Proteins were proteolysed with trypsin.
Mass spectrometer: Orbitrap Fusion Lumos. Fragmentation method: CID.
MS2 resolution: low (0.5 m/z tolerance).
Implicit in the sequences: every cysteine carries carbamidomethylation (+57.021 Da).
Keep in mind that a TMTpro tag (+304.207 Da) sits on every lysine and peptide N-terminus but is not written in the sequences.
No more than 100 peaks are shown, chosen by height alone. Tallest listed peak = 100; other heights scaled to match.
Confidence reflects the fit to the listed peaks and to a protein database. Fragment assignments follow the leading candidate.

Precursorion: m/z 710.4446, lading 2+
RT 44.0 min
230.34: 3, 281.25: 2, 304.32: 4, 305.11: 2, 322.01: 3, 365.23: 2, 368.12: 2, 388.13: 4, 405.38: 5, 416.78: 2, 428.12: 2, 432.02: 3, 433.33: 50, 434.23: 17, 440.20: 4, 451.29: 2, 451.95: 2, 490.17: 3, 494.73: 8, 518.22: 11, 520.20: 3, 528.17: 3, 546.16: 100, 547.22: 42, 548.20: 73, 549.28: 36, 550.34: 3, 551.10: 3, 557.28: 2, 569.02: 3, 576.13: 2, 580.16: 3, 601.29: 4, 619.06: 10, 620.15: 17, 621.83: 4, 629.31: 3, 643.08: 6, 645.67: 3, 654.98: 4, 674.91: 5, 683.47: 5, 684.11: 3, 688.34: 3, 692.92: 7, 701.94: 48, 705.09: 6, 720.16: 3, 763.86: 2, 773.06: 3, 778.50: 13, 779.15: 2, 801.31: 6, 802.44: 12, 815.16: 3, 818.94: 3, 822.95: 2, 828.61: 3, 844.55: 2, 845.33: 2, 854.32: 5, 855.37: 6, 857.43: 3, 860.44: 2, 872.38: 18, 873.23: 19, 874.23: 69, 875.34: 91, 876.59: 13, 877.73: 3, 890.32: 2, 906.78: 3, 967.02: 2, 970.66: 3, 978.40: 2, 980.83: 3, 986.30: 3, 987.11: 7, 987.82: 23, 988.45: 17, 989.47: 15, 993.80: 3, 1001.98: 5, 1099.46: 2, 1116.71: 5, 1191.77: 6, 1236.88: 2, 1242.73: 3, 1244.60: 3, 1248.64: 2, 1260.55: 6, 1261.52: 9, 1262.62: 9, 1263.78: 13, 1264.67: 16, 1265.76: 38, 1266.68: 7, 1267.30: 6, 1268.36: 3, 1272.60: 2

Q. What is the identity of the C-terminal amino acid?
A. Lysine (K)

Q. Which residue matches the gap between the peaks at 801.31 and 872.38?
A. The residue matching the gap of 71.07 is alanine (A), residue mass 71.04.

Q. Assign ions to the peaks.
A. 451.29 is y1, 548.20 is y2, 619.06 is y3, 874.23 is y6, 546.16 is b2, 801.31 is b5, 872.38 is b6, 601.29 is y3-H2O, 857.43 is y6-NH3, 528.17 is b2-H2O, 854.32 is b6-H2O, 855.37 is b6-NH3, 518.22 is a2, 433.33 is b1 or y1-H2O, 547.22 is b2 isotope

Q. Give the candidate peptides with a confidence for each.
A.
* QLPGTAPK [0.99]

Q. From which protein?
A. Immunoglobulin lambda variable 1-40 (IGLV1-40, P01703), residues 59 to 66 (other genes whose proteins hold it: 4).

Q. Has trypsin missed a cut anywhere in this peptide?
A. The peptide contains none.

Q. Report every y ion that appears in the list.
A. y1, y2, y3 and y6.